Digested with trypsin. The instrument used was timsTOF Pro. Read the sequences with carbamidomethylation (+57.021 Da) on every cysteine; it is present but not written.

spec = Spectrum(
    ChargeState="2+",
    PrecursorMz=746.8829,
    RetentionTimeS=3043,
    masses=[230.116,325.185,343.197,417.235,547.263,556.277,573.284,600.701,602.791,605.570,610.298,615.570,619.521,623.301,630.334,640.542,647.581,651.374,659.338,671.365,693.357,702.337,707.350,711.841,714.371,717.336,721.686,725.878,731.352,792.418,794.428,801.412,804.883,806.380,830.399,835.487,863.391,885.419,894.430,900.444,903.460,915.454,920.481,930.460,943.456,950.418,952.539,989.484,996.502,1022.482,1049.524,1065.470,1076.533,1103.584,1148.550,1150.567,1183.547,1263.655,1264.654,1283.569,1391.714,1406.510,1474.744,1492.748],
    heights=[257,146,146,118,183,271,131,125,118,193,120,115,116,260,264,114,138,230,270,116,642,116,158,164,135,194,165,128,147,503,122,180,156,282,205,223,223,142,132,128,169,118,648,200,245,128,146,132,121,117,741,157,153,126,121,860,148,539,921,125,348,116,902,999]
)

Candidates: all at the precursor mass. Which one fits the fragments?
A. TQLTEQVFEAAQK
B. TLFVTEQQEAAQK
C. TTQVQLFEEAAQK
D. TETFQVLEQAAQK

A fits best.

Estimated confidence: 99%
Fragment assignments: b2 at 230.116 | b3-18 at 325.185 | b3 at 343.197 | b5 at 573.284 | y6 at 693.357 | y7 at 792.418 | y8-17 at 903.460 | y8 at 920.481 | b8-17 at 930.460 | y9 at 1049.524 | b9 at 1076.533 | y10 at 1150.567 | y11 at 1263.655 | y12 at 1391.714